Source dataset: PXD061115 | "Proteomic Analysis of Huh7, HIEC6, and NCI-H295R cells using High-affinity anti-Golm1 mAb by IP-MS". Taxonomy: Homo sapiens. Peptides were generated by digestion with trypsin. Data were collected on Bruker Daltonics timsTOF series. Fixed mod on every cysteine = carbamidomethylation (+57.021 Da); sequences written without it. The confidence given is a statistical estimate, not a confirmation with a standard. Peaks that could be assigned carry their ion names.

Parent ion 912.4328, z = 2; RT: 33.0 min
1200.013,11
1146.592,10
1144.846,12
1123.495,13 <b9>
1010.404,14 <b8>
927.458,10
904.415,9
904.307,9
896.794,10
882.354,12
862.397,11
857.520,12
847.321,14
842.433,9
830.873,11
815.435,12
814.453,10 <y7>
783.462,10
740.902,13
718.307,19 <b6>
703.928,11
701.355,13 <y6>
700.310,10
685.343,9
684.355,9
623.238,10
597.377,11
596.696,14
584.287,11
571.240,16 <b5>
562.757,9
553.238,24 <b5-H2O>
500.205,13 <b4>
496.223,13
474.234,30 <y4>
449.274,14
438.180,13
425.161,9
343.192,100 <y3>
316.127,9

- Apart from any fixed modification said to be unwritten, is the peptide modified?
  No, there is none to report.

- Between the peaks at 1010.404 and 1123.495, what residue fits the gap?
  gap=113.091; residue=leucine or isoleucine (L/I); residue mass=113.084

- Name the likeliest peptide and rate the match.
  1. EQQNAFYEILNMPNL: 0.99

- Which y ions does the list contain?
  y3, y4, y6 and y7.